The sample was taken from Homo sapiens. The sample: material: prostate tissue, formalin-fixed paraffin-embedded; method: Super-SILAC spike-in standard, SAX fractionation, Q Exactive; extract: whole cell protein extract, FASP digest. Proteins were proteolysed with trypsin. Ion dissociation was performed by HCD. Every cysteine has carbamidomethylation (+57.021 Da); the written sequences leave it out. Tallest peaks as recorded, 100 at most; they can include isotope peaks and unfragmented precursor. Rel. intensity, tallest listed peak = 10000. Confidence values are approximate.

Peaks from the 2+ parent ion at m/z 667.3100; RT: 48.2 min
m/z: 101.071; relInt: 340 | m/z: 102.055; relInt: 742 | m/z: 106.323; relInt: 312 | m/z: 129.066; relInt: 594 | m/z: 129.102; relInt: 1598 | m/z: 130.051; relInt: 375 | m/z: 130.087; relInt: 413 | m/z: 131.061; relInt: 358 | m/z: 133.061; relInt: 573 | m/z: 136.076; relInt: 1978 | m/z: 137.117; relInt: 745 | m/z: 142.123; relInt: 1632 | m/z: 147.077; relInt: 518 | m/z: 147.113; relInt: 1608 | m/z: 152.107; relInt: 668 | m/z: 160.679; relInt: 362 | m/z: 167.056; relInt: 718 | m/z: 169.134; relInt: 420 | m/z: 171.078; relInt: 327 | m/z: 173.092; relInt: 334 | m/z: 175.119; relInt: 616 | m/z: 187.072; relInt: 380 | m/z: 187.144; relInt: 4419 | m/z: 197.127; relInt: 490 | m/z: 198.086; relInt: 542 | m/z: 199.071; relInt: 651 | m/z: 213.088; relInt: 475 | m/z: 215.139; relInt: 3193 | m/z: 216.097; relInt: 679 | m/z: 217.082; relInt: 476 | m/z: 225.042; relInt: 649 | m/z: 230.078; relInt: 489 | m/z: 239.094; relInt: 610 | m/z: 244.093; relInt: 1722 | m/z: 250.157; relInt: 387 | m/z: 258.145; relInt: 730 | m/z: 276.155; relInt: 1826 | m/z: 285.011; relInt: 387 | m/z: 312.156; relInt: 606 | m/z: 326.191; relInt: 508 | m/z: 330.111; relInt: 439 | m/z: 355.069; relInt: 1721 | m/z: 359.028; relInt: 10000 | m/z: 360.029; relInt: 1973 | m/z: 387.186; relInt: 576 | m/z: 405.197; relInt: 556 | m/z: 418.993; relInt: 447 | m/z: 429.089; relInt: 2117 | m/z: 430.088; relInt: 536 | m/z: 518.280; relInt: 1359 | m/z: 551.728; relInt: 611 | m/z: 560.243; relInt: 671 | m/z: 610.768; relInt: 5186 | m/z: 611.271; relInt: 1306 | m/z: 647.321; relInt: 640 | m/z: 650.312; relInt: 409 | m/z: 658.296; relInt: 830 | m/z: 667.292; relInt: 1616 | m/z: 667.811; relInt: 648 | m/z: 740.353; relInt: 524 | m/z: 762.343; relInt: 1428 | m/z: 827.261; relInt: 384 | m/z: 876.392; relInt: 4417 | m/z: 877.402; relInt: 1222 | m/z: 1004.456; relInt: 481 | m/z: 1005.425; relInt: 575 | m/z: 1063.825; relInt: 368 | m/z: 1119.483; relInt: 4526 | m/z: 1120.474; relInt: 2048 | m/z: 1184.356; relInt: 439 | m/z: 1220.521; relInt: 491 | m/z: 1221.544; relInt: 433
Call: LTN(+0.98)QNDELEEK [0.85]; alternatively LTNQ(+0.98)NDELEEK [0.15]
Modifications: deamidation on N3
Elemental formula: C54H88N14O25
Theoretical neutral mass: 1332.6045 Da
Mass error: +0.7 ppm
Intensity explained: 53%
Bonds covered: 10 of 10
Organism: Homo sapiens
Observed mass: 1332.605 Da
Stretches of unproven order: none
Explained peaks (top candidate):
mz,ion
147.113,y1
276.155,y2
405.197,y3
518.280,y4
647.321,y5
762.343,y6
876.392,y7
1004.456,y8
1119.483,y9
560.243,y9++
1220.521,y10
610.768,y10++
215.139,b2
129.102,y1-H2O
130.087,y1-NH3
258.145,y2-H2O
387.186,y3-H2O
551.728,y9-NH3++
197.127,b2-H2O
312.156,b3-H2O
187.144,a2
658.296,prec-H2O++
199.071,internal TN(+0.98)-H2O
216.097,internal N(+0.98)Q-CO
217.082,internal TN(+0.98)
230.078,internal ND
244.093,internal N(+0.98)Q
101.071,imm. Q
102.055,imm. E
611.271,y10++ isotope
877.402,y7 isotope